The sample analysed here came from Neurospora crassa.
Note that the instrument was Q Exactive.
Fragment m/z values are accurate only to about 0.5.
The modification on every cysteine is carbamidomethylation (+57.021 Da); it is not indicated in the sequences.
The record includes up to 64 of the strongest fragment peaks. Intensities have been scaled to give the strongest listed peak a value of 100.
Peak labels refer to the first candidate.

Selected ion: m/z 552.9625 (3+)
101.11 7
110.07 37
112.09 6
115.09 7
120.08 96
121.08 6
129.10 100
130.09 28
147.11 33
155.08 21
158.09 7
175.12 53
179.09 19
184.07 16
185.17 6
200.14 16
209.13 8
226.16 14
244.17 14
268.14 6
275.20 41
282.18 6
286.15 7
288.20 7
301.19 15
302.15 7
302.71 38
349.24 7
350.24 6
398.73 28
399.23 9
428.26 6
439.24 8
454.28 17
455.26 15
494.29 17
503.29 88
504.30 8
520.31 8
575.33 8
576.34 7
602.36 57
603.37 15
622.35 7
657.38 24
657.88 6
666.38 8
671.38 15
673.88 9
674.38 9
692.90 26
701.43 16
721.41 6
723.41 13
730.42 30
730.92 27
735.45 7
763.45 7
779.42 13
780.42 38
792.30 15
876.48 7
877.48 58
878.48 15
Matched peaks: 147.11 [y1 +K]; 110.07 [y2 2+ +A]; 602.36 [y6]; 730.42 [y7 +K]; 244.17 [y7 3+]; 877.48 [y8 +M(ox)]; 439.24 [y8 2+]; 503.29 [y9 2+ +K]; 673.88 [y12 2+ +LEV]; 780.42 [b6]; 129.10 [y1-H2O]; 200.14 [y2-H2O]; 494.29 [y9-H2O 2+]; 603.37 [y6 iso1]; 878.48 [y8 iso1]
Peptide call: ET(ph)LEVKM(ox)KLTAVAK
Confidence in the match: 90%
Competing matches: n/a
Intensity explained: 42%
Order not shown by the fragments: E1-T2, L3-V5, L9-V12